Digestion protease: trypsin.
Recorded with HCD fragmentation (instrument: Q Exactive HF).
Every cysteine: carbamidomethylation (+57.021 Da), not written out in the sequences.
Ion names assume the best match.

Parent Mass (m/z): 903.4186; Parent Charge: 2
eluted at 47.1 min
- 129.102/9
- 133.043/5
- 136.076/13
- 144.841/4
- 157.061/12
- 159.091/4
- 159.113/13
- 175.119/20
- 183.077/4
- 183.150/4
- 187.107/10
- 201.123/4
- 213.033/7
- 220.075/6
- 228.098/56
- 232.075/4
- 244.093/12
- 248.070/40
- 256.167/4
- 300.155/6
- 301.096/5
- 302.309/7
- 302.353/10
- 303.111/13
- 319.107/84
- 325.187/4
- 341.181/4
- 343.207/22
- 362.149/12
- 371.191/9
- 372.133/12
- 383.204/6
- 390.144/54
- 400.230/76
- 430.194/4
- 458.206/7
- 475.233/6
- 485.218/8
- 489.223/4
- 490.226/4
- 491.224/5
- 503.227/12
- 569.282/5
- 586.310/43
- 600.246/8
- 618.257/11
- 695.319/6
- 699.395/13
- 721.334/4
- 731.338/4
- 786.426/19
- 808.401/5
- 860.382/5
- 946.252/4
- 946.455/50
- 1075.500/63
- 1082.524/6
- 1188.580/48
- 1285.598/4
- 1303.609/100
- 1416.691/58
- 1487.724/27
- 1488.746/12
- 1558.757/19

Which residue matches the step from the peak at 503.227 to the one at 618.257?
Subtraction gives 115.030, which matches the residue mass of aspartate (D) (115.027).

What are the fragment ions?
y1 at 175.119, y3 at 343.207, y4 at 400.230, y5 at 586.310, y6 at 699.395, y7 at 786.426, y8 at 946.455, y9 at 1075.500, y10 at 1188.580, y11 at 1303.609, y12 at 1416.691, y13 at 1487.724, y14 at 1558.757, b2 at 248.070, b3 at 319.107, b4 at 390.144, b5 at 503.227, b6 at 618.257, b7 at 731.338, b8 at 860.382, y4-NH3 at 383.204, y5-NH3 at 569.282, y11-H2O at 1285.598, b3-H2O at 301.096, b4-H2O at 372.133, b5-H2O at 485.218, b6-H2O at 600.246, a2 at 220.075, a4 at 362.149, a5 at 475.233, int(SL) at 201.123, int(CA) at 232.075, int(AAL) at 256.167, int(ALD) at 300.155, int(CAA) at 303.111, int(AALD) at 371.191, imm(C(cam)) at 133.043, imm(W) at 159.091

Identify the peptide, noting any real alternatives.
SCAALDLECSLWGPAR
Reliability: secure
Also possible: nothing close

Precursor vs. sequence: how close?
A theoretical m/z of 903.4191 puts the error at -0.5 ppm.